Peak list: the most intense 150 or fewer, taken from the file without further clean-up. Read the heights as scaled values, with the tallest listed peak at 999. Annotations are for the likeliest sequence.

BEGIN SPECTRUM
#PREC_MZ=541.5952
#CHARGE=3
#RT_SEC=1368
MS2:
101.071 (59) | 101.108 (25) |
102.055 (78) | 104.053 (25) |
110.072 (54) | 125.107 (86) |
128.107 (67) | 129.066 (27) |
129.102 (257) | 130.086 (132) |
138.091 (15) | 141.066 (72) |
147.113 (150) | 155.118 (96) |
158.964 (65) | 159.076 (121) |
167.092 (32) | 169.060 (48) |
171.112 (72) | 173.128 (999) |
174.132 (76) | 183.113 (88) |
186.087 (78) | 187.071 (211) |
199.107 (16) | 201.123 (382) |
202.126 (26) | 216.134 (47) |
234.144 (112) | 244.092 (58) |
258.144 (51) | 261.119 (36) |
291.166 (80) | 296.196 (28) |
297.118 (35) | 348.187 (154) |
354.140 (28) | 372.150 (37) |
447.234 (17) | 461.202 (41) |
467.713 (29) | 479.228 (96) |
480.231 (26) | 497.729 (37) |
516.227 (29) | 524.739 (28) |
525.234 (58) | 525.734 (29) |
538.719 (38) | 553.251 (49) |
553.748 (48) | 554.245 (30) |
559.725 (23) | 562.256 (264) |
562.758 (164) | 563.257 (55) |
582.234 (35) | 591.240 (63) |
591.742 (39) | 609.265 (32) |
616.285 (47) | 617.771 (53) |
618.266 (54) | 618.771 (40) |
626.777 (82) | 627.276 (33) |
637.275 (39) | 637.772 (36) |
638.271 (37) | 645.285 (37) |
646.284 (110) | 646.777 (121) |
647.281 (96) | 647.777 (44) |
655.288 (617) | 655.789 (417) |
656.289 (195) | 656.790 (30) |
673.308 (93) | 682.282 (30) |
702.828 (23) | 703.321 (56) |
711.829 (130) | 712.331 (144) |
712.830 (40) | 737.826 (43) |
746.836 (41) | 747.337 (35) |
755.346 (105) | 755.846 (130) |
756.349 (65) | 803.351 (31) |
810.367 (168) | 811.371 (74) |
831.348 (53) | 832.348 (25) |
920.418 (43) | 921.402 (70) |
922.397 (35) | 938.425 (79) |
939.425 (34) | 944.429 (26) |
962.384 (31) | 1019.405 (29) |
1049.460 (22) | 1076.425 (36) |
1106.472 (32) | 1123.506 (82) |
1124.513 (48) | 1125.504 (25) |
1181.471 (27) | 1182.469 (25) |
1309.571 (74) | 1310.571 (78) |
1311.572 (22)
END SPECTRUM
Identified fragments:
y1: 147.11
y2: 234.14
y3: 291.17
y4: 348.19
y5: 479.23
y6: 673.31
y7: 810.37
y8: 938.43
y10: 1123.51
y10^2: 562.26
y11^2: 626.78
y12: 1309.57
y12^2: 655.29
y13^2: 711.83
y14^2: 755.35
b2: 201.12
y1-H2O: 129.10
y1-NH3: 130.09
y2-H2O: 216.13
y8-H2O: 920.42
y8-NH3: 921.40
y8-NH3^2: 461.20
y9-NH3: 1049.46
y9-H2O^2: 524.74
y9-NH3^2: 525.23
y10-NH3: 1106.47
y10-H2O^2: 553.25
y11-H2O^2: 617.77
y11-NH3^2: 618.27
y12-H2O^2: 646.28
y12-NH3^2: 646.78
y13-H2O^2: 702.83
y13-NH3^2: 703.32
y14-NH3^2: 746.84
b2-H2O: 183.11
b3-H2O: 296.20
a2: 173.13
internal GE-CO: 159.08
internal GE-H2O: 169.06
internal IG: 171.11
internal GQ: 186.09
internal GE: 187.07
internal GEG: 244.09
internal SIG: 258.14
internal GEGQ: 372.15
internal QHH[Carbamidomethyl]M: 591.24
immonium Q: 101.07
immonium K: 101.11
immonium E: 102.06
immonium M: 104.05
immonium H: 110.07
a2 M+1: 174.13
b2 M+1: 202.13
y5 M+1: 480.23
y9-NH3^2 M+1: 525.73
y10-H2O^2 M+1: 553.75
y10^2 M+1: 562.76
y10^2 M+2: 563.26
y11-NH3^2 M+1: 618.77
y11^2 M+1: 627.28
y12-NH3^2 M+1: 647.28
y12-NH3^2 M+2: 647.78
y12^2 M+1: 655.79
y12^2 M+2: 656.29
y12^2 M+3: 656.79
y13^2 M+1: 712.33
y13^2 M+2: 712.83
y14-NH3^2 M+1: 747.34
y14^2 M+1: 755.85
y14^2 M+2: 756.35
y7 M+1: 811.37
y8 M+1: 939.43
y10 M+1: 1124.51
y12 M+1: 1310.57
y12 M+2: 1311.57
Proposed peptides:
1. LSIGEGQQHH[Carbamidomethyl]MGGSK	0.35
2. LSIGEGQQH[Carbamidomethyl]HMGGSK	0.35
3. anything else	0.30
The fragments leave the site open.

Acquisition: The sample analysed here came from Mus musculus. Conditions of this sample: strain: CD1; material: plasma; extract: heparin-bound fraction; health: normal pancreas. Digest: trypsin. These spectra were measured on Q Exactive.